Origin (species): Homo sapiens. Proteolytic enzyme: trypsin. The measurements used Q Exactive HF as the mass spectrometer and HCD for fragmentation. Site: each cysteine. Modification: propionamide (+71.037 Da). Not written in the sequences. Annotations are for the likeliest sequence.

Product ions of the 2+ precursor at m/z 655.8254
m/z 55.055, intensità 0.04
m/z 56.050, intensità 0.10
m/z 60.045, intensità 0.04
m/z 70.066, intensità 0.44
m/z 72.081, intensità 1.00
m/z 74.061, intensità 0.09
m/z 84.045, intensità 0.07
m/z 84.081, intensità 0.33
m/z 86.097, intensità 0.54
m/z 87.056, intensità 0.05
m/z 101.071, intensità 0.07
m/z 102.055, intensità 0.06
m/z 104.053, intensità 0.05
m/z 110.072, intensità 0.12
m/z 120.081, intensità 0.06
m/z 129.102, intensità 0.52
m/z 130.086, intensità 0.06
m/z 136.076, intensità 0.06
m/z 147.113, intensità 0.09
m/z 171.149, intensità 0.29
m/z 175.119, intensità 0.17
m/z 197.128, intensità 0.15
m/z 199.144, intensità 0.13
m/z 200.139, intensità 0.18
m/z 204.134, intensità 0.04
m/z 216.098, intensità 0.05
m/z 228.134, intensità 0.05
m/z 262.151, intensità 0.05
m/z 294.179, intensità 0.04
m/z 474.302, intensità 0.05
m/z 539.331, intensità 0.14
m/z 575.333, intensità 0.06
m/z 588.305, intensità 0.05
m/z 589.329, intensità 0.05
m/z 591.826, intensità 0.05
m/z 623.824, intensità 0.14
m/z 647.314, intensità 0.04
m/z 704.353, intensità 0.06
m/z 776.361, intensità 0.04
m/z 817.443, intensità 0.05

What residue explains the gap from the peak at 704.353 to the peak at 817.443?
The observed gap, 113.090, agrees with the residue mass of leucine or isoleucine (L/I), 113.084.

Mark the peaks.
175.119: y_1, 262.151: y_2, 474.302: y_4, 589.329: y_5, 704.353: y_6, 817.443: y_7, 200.139: b_2, 623.824: precursor-CH4SO++, 647.314: precursor-NH3++, 60.045: imm S, 72.081: imm V, 84.081: imm K-NH3, 86.097: imm L/I, 104.053: imm M

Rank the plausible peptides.
1. AKM[+15.9949]M[+15.9949]LDDIVSR | 98%

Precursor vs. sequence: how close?
A theoretical m/z of 655.8258 puts the error at -0.6 ppm.

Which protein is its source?
Far upstream element-binding protein 2 (KHSRP, Q92945), residues 204 to 214.

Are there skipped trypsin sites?
1 left uncut: after K2.

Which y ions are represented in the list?
y1, y2, y4, y5, y6 and y7.